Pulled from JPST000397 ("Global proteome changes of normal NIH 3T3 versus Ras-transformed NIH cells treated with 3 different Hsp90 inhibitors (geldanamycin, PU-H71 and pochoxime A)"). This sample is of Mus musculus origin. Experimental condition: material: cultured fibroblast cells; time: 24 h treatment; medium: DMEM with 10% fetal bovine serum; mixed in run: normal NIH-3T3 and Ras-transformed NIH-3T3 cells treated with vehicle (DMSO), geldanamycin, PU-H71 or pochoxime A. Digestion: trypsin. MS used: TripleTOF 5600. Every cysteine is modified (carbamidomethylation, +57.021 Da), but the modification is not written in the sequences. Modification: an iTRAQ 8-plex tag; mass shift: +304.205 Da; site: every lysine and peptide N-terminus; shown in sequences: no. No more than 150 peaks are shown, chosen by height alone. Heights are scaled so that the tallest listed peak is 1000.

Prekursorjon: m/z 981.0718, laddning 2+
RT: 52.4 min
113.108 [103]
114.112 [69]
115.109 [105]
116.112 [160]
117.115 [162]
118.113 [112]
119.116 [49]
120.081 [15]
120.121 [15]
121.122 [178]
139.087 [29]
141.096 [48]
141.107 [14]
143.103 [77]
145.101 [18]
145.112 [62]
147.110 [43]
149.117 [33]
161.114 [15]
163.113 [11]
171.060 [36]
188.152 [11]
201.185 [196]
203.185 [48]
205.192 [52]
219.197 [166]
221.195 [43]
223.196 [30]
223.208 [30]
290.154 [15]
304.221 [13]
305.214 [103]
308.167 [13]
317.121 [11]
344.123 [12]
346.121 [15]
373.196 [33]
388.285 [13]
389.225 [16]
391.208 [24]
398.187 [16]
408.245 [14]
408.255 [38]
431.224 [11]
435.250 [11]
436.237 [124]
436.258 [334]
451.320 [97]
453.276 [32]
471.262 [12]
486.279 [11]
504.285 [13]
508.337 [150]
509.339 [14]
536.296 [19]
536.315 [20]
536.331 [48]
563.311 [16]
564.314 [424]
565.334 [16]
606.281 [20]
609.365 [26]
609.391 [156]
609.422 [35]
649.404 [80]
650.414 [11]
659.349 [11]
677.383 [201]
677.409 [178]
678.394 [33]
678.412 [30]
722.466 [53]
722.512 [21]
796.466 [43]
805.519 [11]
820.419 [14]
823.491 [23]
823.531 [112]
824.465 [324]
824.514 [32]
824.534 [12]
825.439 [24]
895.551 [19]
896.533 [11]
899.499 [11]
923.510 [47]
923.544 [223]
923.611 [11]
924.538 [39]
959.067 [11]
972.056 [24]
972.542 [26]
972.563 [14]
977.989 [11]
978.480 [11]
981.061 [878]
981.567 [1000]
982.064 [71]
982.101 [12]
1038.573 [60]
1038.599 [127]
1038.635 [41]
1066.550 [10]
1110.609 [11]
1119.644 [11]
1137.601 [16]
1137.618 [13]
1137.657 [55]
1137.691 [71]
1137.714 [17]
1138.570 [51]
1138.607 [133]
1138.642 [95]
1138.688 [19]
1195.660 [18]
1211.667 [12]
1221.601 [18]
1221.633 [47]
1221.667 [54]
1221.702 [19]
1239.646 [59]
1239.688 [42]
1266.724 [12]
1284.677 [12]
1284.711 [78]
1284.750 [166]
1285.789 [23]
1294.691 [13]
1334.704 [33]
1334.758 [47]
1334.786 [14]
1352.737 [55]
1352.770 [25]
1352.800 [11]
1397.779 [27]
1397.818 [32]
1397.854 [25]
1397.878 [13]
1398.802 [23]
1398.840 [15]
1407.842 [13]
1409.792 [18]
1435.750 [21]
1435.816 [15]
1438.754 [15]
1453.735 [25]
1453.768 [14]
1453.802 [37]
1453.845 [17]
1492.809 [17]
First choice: QMLFCRVTLGK
ID confidence: possible, 50%
Could also be: QMLFCRVLTGK (possible, 45%)
These differ by one swap of neighbours.
Annotation for the first candidate:
ion	m/z
reporter ion	113.108
reporter ion	114.112
reporter ion	115.109
reporter ion	116.112
reporter ion	117.115
reporter ion	118.113
reporter ion	119.116
reporter ion	120.121
reporter ion	121.122
whole tag	305.214
y1	451.320
y2	508.337
y2 13C	509.339
a2	536.315
b2	564.314
a3	649.404
b3	677.383
y4	722.466
a4	796.466
b4	824.465
p-H2O²⁺	972.056
p-NH3²⁺	972.542
p-H2O²⁺ 13C	972.563
p²⁺	981.061
p²⁺ 13C	981.567
p²⁺ 13C2	982.064
y7-H2O	1119.644
y7	1137.657
a7	1211.667
b7-H2O	1221.667
b7	1239.646
y8-H2O	1266.724
y8	1284.750
y9	1397.818
b9	1453.802
b10-H2O	1492.809